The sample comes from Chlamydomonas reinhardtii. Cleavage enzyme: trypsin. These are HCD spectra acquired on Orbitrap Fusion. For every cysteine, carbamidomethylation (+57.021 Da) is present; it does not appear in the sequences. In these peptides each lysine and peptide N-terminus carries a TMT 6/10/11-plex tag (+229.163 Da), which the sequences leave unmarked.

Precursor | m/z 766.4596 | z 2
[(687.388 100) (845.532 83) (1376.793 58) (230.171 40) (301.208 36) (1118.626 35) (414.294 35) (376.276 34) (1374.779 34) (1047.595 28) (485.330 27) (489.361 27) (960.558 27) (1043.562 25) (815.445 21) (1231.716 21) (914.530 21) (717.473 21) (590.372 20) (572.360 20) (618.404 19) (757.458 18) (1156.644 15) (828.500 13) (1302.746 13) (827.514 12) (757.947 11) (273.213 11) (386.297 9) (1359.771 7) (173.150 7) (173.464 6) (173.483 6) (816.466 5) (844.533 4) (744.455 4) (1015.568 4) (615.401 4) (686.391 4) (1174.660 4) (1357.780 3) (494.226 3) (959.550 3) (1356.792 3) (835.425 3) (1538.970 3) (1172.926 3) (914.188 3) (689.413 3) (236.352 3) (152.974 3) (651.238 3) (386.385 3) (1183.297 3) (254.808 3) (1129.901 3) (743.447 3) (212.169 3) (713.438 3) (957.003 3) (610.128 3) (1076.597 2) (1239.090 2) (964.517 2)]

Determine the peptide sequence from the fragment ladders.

At charge 2+, a precursor m/z of 766.4596 gives a neutral mass of 1530.905 Da.

The y series goes from the C-terminus, and its starting value is water plus a proton (19.018):
y1 376.276: +357.258 = K(+229.16)
y2 489.361: +113.085 = L/I
y3 618.404: +129.043 = E
y4 717.473: +99.069 = V
y5 845.532: +128.059 = Q
y6 960.558: +115.026 = tentatively D
y7 1047.595: +87.037 = S
y8 1118.626: +71.031 = A
y9 1231.716: +113.090 = L/I
Whole peptide (MH+) minus the last y ion: 300.20 = A with the terminal +229.16

b ions: N-terminus first, starting mass one proton (1.007):
b1 301.208: +300.201 = A with the terminal +229.16
b2 414.294: +113.086 = L/I
b3 485.330: +71.036 = A
b4 572.360: +87.030 = S
b5 687.388: +115.028 = tentatively D
b6 815.445: +128.057 = Q
b8 1043.562: +228.117 = a gap, perhaps D + L/I, or E + V
b9 1156.644: +113.082 = L/I
Subtract the last b ion from the whole peptide (MH+, less water): 357.26 = K(+229.16)

Sequence with mass gaps: ALAS<115.028>QVELK. L is written for L/I.

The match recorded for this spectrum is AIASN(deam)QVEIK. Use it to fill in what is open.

Gap 115.028 -> N(deam) (115.027)
The whole peptide comes to 1530.902 Da, against 1530.905 measured.

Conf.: near certain
Fragment assignments: 376.276 y1 +K, 489.361 y2 +I, 618.404 y3 +E, 717.473 y4 +V, 845.532 y5 +Q, 960.558 y6 +N(deam), 1047.595 y7 +S, 1118.626 y8 +A, 1231.716 y9 +I, 301.208 b1 +A, 414.294 b2 +I, 485.330 b3 +A, 572.360 b4 +S, 687.388 b5 +N(deam), 815.445 b6 +Q, 1043.562 b8 +VE, 1156.644 b9 +I, 827.514 y5-H2O, 828.500 y5-NH3, 273.213 a1, 386.297 a2, 1015.568 a8, 757.458 precursor-H2O²⁺, 757.947 precursor-NH3²⁺, 230.171 tag ion